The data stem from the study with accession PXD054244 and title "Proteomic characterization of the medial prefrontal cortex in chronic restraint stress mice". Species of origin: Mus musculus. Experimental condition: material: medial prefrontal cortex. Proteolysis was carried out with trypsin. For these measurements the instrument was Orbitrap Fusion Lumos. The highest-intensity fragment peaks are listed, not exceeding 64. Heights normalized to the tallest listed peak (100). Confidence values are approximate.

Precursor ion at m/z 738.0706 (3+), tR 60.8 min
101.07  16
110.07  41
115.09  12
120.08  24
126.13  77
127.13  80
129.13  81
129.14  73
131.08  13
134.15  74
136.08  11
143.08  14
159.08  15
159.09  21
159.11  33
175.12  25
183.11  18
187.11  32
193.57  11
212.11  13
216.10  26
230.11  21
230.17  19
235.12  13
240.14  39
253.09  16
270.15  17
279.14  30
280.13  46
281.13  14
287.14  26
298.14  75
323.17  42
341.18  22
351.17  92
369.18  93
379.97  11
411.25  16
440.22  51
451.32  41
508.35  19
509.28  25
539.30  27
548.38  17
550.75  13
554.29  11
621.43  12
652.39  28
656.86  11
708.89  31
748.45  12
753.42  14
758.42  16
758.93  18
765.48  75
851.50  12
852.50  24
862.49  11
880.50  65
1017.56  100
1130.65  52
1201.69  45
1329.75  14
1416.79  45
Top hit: Q(-17.03)VSAAASVVSQALHDLLQHVR
Est. probability: 65%
Alternatives: none
Precursor neutral mass: 2211.190 Da
What each peak is: imm. Q (101.07), imm. H (110.07), int. AA-CO (115.09), int. SA-CO (131.08), int. AA (143.08), int. SA (159.08), int. VS-CO (159.11), y1 (175.12), a2 (183.11), int. VS (187.11), int. SAA-H2O (212.11), int. SQ (216.10), int. SAA (230.11), int. HD (253.09), a3 (270.15), b3-H2O (280.13), int. SQA (287.14), b3 (298.14), a4 (341.18), b4-H2O (351.17), b4 (369.18), y3 (411.25), b5 (440.22), y8++ (509.28), y4 (539.30), y5 (652.39), y11-NH3++ (656.86), y12++ (708.89), y6-NH3 (748.45), y13++ (758.42), y6 (765.48), y7-H2O (862.49), y7 (880.50), y8 (1017.56), y9 (1130.65), y10 (1201.69), y11 (1329.75), y12 (1416.79)